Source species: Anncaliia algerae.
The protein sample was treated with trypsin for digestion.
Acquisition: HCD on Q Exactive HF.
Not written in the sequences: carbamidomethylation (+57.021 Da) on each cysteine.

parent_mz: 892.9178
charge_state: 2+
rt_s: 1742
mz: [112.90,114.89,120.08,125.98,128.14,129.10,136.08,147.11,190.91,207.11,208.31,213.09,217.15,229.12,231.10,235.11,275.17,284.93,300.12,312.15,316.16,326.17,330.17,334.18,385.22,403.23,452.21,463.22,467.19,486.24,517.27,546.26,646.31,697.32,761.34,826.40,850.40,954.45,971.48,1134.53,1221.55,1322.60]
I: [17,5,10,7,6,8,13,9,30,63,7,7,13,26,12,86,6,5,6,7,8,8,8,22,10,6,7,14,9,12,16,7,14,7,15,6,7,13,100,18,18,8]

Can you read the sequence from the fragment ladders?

The neutral mass of the precursor (m/z 892.9178, 2+) is 1783.821 Da.

y series, C-terminal residue first, counted from water plus a proton (19.018):
y1 147.11: +128.09 = K
y2 275.17: +128.06 = Q
y3 403.23: +128.06 = Q
y4 517.27: +114.04 = N
y5 646.31: +129.04 = E
y6 761.34: +115.03 = D
y8 971.48: +210.14 = a mass that would fit L/I + P
y9 1134.53: +163.05 = Y
y10 1221.55: +87.02 = S
y11 1322.60: +101.05 = T
Beyond the last y ion, up to the whole peptide (MH+): 462.23 = an open gap

b ions in order from the N-terminus, measured from a proton (1.007):
b2 235.11: +234.10 = a mass that would fit A + Y, or F + S, or H + P
b3 334.18: +99.07 = V
b4 463.22: +129.04 = E

What the steps support is [234.10 Da]VETSY[210.14 Da]DENQQK; they leave the rest open.

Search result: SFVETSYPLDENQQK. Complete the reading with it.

The gap of 234.10 is SF, calculated 234.100.
The gap of 210.14 is PL, calculated 210.137.
Calculated mass 1783.826 Da; observed 1783.821 Da.

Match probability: 99%
Peak assignments:
y(1): 147.11
y(2): 275.17
y(3): 403.23
y(4): 517.27
y(5): 646.31
y(6): 761.34
y(8): 971.48
y(8)(2+): 486.24
y(9): 1134.53
y(10): 1221.55
y(11): 1322.60
b(2): 235.11
b(3): 334.18
b(4): 463.22
y(1)-H2O: 129.10
y(3)-H2O: 385.22
y(8)-NH3: 954.45
b(3)-H2O: 316.16
b(5)-H2O: 546.26
a(2): 207.11
internal-ET-H2O: 213.09
internal-VE: 229.12
internal-ET: 231.10
internal-VET-H2O: 312.15
internal-VET: 330.17
internal-PLDENQ: 697.32
F immonium: 120.08
Y immonium: 136.08